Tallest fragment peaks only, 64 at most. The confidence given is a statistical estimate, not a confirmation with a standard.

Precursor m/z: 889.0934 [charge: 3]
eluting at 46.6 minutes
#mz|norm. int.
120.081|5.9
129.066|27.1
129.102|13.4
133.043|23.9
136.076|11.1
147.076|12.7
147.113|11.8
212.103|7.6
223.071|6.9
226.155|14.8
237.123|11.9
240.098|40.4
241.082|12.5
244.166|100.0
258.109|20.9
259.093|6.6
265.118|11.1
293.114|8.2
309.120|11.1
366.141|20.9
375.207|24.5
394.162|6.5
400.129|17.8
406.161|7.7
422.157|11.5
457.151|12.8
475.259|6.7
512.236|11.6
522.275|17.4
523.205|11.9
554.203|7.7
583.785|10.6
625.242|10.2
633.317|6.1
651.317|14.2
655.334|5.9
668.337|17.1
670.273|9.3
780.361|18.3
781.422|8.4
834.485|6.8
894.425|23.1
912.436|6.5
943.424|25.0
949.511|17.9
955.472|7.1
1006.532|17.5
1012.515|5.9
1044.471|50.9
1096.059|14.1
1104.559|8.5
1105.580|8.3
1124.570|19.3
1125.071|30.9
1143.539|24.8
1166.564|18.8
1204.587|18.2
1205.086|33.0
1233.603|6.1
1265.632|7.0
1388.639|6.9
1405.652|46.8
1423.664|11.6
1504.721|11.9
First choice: EQC(+57.02)GPALRPIEGDVVTYEEFMPK, firm
Monoisotopic mass: 2664.2564 Da
Error: +0.7 ppm
Intensity explained: 77%
Bond coverage: 15 of 22
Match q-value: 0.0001
Neutral mass: 2664.258 Da
Order not fixed by the main ion series: E1-Q2, P5-L7, P9-D13
Marked peaks: 120.081 [imm. F] | 129.102 [y1-H2O] | 133.043 [imm. C(cam)] | 136.076 [imm. Y] | 147.113 [y1] | 226.155 [y2-H2O] | 237.123 [TY-CO internal] | 240.098 [b2-H2O] | 241.082 [b2-NH3] | 244.166 [y2] | 258.109 [b2] | 259.093 [EE internal] | 265.118 [TY internal] | 293.114 [YE internal] | 375.207 [y3] | 394.162 [TYE internal] | 400.129 [b3-H2O] | 406.161 [EEF internal] | 422.157 [YEE internal] | 457.151 [b4-H2O] | 512.236 [PIEGD internal] | 522.275 [y4] | 523.205 [TYEE internal] | 554.203 [b5-H2O] | 625.242 [b6-H2O] | 651.317 [y5] | 780.361 [y6] | 894.425 [b8-H2O] | 912.436 [b8] | 943.424 [y7] | 955.472 [y16 2+] | 1044.471 [y8] | 1096.059 [y19 2+] | 1104.559 [b10-H2O] | 1124.570 [y20 2+] | 1125.071 [y20 2+ M+1] | 1143.539 [y9] | 1204.587 [y21 2+] | 1205.086 [y21 2+ M+1] | 1233.603 [b11-H2O] | 1405.652 [b13-H2O] | 1423.664 [b13] | 1504.721 [b14-H2O]

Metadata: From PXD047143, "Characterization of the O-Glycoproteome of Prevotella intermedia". The sample is from Prevotella intermedia ATCC 25611 = DSM 20706. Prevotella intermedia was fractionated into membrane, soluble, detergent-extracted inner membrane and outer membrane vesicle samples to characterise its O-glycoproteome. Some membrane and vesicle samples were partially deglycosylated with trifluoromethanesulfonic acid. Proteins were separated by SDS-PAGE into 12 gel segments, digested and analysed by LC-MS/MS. Experimental condition: strain: ATCC 25611. Protease used: trypsin. Instrument = Orbitrap Fusion Lumos.